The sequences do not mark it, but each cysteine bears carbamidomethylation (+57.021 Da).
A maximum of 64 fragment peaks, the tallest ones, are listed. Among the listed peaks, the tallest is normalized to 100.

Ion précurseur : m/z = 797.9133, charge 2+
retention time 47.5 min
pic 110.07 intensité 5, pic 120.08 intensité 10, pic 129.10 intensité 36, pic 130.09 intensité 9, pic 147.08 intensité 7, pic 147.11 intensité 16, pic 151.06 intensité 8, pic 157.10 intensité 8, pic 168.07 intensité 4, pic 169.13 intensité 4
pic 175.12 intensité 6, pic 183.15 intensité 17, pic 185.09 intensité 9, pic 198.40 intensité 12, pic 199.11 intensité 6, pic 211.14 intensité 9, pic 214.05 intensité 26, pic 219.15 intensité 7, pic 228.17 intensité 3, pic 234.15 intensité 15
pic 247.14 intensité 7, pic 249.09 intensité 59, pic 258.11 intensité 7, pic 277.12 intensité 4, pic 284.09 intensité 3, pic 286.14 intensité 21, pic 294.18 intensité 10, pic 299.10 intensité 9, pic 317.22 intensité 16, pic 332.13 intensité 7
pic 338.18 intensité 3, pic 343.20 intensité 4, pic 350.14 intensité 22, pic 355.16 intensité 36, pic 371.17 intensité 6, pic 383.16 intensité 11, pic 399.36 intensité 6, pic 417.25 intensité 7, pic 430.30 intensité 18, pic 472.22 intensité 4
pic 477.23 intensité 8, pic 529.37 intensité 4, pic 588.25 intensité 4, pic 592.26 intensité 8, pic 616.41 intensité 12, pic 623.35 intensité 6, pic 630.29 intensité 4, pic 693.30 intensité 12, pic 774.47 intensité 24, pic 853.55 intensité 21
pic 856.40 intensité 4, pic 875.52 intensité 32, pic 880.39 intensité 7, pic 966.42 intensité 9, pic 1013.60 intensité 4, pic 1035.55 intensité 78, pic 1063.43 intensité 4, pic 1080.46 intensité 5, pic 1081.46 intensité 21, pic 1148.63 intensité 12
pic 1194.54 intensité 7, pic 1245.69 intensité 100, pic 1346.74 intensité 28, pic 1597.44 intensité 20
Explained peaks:
ion	m/z
y1 +K	147.11
y3 +GI	317.22
y4 +I	430.30
y5 +V	529.37
y6 +S	616.41
y8 +GT	774.47
y9 +T	875.52
y10 +C	1035.55
y11 +I	1148.63
y12 +P	1245.69
y12 2+	623.35
y13 +T	1346.74
b2 +TM(+15.99)	249.09
b3 +T	350.14
y1-H2O	129.10
y1-NH3	130.09
b2-CH4SO	185.09
b3-CH4SO	286.14
b3-H2O	332.13
internal PI-CO	183.15
internal TP	199.11
internal PI	211.14
internal PIC	371.17
internal TPIC	472.22
internal PICTGT	630.29
Candidate: TM(+15.99)TPICTGTSVIGIK
How sure: confident, 99%
Monoisotopic mass: 1593.8106 Da; Error: +0.9 ppm; Matched intensity: 61%; From protein: Proteasome subunit beta (G4LYE6); Protein's organism: Schistosoma mansoni; Peptide ends: one end was not made by the enzyme; Order taken from the database: T1-M2, G8-T9, G13-I14

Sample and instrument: Organism of origin: Schistosoma mansoni. Proteins were subjected to digestion with trypsin.